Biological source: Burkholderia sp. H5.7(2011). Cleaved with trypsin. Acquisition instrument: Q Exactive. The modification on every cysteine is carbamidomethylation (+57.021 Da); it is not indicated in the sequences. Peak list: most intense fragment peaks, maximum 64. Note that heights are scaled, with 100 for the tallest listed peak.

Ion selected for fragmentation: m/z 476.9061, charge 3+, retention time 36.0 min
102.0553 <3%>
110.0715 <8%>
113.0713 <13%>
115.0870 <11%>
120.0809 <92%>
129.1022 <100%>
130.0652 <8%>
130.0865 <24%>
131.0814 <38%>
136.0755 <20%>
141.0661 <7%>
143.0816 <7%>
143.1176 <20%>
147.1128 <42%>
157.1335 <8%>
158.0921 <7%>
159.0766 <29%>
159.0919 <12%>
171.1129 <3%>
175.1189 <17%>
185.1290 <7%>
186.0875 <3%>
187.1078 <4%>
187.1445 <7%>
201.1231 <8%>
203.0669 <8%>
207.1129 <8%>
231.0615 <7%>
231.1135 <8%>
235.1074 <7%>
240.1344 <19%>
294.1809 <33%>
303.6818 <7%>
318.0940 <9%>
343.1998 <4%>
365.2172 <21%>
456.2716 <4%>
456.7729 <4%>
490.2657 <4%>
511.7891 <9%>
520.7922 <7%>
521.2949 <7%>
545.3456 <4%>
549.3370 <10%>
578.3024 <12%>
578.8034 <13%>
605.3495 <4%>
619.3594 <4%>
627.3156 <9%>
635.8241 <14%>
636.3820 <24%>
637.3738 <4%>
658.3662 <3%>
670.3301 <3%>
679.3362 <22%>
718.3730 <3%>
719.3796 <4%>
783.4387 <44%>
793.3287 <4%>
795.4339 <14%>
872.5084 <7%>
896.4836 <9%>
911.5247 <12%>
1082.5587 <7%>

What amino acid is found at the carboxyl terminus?
K = lysine.

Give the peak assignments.
129.1022	y1-H2O
120.0809	immonium F
783.4387	y7
147.1128	y1
131.0814	a2
294.1809	y2
159.0766	b2
130.0865	y1-NH3
679.3362	y12++
365.2172	y3
635.8241	y11++
578.8034	y10++ iso1
911.5247	y8
578.3024	y10++
549.3370	y5
511.7891	y9-H2O++
627.3156	y11-NH3++
318.0940	internal SDD
157.1335	internal AL-CO
203.0669	internal SD
207.1129	internal FS-CO
185.1290	internal AL
235.1074	internal FS
521.2949	y9++ iso1
141.0661	b2-H2O
520.7922	y9++
231.0615	internal DD
343.1998	internal SALA
456.7729	y8++ iso1
456.2716	y8++
793.3287	b7
102.0553	immonium E
670.3301	y12-H2O++

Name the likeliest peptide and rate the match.
1) ASDDEKFSALAFK [0.99]

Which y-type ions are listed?
y1, y2, y3, y5, y7, y8, y9, y10, y11 and y12.

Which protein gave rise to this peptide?
Elongation factor G (fusA, A0A2S8I1P6, Burkholderia cepacia), residues 309 to 321.

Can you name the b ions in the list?
b2 and b7.